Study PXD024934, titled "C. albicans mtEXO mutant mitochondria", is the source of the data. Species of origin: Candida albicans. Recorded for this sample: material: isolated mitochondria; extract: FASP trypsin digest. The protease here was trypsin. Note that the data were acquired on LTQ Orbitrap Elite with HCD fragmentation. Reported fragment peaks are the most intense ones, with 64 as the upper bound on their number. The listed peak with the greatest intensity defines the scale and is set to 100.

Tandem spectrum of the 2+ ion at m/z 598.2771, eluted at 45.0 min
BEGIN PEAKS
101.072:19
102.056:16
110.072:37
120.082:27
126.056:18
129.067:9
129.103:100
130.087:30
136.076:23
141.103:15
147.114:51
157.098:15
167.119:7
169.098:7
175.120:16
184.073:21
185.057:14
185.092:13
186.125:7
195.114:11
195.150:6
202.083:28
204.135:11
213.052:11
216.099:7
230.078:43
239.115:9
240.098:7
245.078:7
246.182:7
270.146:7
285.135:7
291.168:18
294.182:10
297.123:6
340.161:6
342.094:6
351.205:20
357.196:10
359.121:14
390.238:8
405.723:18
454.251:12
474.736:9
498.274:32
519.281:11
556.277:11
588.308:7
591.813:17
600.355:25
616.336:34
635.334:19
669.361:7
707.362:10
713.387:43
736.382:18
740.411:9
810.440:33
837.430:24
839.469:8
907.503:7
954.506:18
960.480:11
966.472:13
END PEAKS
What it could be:
  NDETTHFGFK (0.99)
Mods: none; Share of listed intensity explained: 47%; Bond coverage: 8 of 9; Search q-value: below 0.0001; Protein: 2-methoxy-6-polyprenyl-1,4-benzoquinol methylase, mitochondrial (COQ5, Q59ZE2); Residues: 44-53; Neutral mass: 1194.540 Da; Residues the ladder does not order: N1-D2
Labelled peaks:
129.10  y1-H2O
147.11  y1
230.08  b2
110.07  H immonium
498.27  y4
130.09  y1-NH3
202.08  a2
120.08  F immonium
837.43  y7
351.21  y3
635.33  y5
736.38  y6
102.06  E immonium
359.12  b3
966.47  y8
213.05  b2-NH3
294.18  y2
474.74  y8-H2O 2+
340.16  internal-TTH
342.09  b3-NH3
Probable second peptide in the scan: APTASQLQSPPPPPSSTK, 3+, precursor 597.65. Ions: b2 169.10, b3 270.15, y5 519.28, b6 556.28, y6 616.34, b7 669.36, y7 713.39, y8 810.44